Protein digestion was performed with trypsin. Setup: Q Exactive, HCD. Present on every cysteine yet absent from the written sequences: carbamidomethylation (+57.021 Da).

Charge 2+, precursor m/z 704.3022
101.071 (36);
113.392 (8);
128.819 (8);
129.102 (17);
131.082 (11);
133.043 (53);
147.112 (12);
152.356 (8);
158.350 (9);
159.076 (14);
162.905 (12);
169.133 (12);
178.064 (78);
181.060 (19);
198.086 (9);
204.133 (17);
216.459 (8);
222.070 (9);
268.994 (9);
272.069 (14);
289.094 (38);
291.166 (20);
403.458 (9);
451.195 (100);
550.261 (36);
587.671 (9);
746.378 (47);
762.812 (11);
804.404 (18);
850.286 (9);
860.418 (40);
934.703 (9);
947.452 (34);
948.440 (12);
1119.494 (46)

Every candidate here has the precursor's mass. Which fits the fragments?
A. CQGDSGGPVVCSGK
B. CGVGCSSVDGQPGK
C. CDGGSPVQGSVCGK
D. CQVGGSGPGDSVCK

The answer is CQGDSGGPVVCSGK, option A.

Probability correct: 0.99
Fragment ions:
147.112: y1
204.133: y2
291.166: y3
451.195: y4
550.261: y5
746.378: y7
860.418: y9
947.452: y10
1119.494: y12
289.094: b2
129.102: y1-H2O
272.069: b2-NH3
133.043: a1
101.071: immonium Q